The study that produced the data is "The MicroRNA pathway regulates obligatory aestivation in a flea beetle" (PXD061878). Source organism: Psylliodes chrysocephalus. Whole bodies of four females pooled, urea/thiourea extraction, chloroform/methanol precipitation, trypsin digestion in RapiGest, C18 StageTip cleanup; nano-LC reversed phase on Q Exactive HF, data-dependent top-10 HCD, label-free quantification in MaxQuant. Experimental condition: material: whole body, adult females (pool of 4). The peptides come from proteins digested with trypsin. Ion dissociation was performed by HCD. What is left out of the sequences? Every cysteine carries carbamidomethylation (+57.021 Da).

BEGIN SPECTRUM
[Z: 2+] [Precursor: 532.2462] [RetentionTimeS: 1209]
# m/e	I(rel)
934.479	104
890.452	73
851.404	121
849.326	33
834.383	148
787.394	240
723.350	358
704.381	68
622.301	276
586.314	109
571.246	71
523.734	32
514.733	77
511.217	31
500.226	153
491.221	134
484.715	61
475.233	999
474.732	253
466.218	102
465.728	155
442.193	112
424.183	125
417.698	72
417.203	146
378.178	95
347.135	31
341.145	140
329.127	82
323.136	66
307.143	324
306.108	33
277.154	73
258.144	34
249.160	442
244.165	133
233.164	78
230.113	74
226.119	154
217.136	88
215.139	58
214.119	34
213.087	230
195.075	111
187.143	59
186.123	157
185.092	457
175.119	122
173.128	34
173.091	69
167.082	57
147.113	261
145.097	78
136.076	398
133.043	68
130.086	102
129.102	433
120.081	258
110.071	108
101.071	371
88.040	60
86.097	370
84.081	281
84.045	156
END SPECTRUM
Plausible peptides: {"DPQTFPACK": "firm"}
Modifications: only the fixed ones
Error: -2.4 ppm
Explained intensity: 65%
Backbone bonds with an ion: 8 of 8
Protein: Uncharacterized protein (PSYICH_LOCUS2983, A0A9P0CMK9)
Residues: 154-162
Taxon: Psylliodes chrysocephalus
Residues the ladder does not order: none
Fragment annotation: 84.05 immonium Q-NH3; 84.08 immonium K-NH3; 88.04 a1; 101.07 immonium Q; 120.08 immonium F; 129.10 y1-H2O; 130.09 y1-NH3; 133.04 immonium C(cam); 147.11 y1; 185.09 a2; 195.08 b2-H2O; 213.09 b2; 226.12 internal PQ; 230.11 internal QT; 307.14 y2; 323.14 b3-H2O; 329.13 internal PAC; 341.15 b3; 378.18 y3; 417.20 y7-H2O 2+; 417.70 y7-NH3 2+; 424.18 b4-H2O; 442.19 b4; 465.73 y8-H2O 2+; 466.22 y8-NH3 2+; 474.73 y8 2+; 475.23 y4; 523.73 p-NH3 2+; 571.25 b5-H2O; 622.30 y5; 723.35 y6; 834.38 y7-NH3; 851.40 y7